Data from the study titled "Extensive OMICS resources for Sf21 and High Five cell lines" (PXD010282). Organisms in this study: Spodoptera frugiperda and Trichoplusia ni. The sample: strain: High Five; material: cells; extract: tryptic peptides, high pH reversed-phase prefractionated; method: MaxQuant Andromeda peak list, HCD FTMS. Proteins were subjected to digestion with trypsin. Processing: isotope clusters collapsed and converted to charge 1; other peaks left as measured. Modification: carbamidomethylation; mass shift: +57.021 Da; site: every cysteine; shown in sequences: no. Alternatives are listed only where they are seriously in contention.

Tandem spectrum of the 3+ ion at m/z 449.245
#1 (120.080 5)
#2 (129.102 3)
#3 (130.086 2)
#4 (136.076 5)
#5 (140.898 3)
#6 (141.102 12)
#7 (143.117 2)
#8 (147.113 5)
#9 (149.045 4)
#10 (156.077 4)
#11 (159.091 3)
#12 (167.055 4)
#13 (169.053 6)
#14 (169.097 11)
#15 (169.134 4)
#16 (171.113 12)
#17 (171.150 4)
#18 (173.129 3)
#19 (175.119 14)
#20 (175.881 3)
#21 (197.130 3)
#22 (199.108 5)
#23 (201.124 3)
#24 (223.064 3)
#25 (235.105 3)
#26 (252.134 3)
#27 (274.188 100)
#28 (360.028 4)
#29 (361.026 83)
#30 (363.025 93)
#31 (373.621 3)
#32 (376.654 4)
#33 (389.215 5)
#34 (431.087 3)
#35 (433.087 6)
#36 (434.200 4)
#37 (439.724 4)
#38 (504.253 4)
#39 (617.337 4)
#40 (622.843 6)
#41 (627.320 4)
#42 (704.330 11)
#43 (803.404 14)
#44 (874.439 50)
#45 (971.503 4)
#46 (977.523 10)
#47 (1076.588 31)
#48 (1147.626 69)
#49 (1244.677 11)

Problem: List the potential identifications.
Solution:
1. TPAVVAFRDDVR: 99%

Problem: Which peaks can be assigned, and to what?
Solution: 175.119 -> y1, 274.188 -> y2, 389.215 -> y3, 439.724 -> y7++, 977.523 -> y8, 1076.588 -> y9, 1147.626 -> y10, 1244.677 -> y11, 622.843 -> y11++, 199.108 -> b2, 252.134 -> b3-H2O, 171.113 -> a2, 141.102 -> int. PA-CO, 169.097 -> int. PA, 120.080 -> immonium F